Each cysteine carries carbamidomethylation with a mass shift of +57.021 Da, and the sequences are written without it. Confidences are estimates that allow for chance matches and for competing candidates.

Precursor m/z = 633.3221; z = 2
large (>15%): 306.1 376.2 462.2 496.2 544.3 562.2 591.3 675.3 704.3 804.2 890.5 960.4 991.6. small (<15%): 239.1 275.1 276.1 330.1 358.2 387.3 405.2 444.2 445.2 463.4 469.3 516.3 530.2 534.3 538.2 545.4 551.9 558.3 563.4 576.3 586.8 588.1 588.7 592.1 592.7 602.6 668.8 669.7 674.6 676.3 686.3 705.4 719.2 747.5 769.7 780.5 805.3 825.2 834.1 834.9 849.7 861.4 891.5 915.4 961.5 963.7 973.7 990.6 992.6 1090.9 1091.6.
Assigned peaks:
y2: 306.1
y3: 405.2
y4: 462.2
y5: 591.3
y6: 704.3
y7: 890.5
y8: 991.6
y8(2+): 496.2
b2: 275.1
b3: 376.2
b4: 562.2
b5: 675.3
b6: 804.2
b7: 861.4
b8: 960.4
b9: 1091.6
y4-H2O: 444.2
y6-H2O: 686.3
b3-H2O: 358.2
b4-H2O: 544.3
a4: 534.3
y4 M+1: 463.4
b4-H2O M+1: 545.4
y5 M+1: 592.1
b5 M+1: 676.3
y6 M+1: 705.4
b6 M+1: 805.3
y7 M+1: 891.5
b8 M+1: 961.5
y8 M+1: 992.6
Proposed sequence: [+27.9949]-FVTWIEGVMR (fairly confident, 90%)
Chemical formula: C59H88N14O15S
Monoisotopic mass: 1264.6274 Da
Mass error: +1.8 ppm
Explained intensity: 86%
Cleavages seen: 8 of 9
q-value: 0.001
Residues the ladder does not order: F1-V2

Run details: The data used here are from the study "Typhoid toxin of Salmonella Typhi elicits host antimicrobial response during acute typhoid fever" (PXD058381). The analysed material came from Homo sapiens. Sample conditions: material: blood plasma, immunodepleted of 14 abundant proteins. The digesting enzyme was trypsin. Which instrument and fragmentation? LTQ Orbitrap Elite and CID. Low-resolution MS/MS; allow 0.5 m/z on fragment masses.